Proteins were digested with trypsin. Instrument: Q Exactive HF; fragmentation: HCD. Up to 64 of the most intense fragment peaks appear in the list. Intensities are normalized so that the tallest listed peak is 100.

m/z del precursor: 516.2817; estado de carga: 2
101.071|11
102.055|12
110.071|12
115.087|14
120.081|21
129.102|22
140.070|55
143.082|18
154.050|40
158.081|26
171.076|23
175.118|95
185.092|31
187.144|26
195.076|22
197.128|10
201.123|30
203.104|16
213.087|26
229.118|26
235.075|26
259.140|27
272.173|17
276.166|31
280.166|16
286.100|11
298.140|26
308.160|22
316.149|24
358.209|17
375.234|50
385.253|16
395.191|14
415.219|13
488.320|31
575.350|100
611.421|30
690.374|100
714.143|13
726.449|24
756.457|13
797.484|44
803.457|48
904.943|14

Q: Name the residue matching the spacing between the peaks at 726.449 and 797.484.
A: Observed difference: 71.035. Matching residue: alanine (A). Residue mass: 71.037.

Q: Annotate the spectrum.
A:
171.076	b2-CH4SO
175.118	y1
235.075	b2
272.173	y2
385.253	y3
611.421	y5
726.449	y6
797.484	y7

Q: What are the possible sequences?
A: SM(ox)ADLILPR (confident, 99%)

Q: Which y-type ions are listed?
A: y1, y2, y3, y5, y6 and y7.

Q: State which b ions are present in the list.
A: b2.

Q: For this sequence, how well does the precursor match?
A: theoretical_mz=516.2813; error=+0.7 ppm.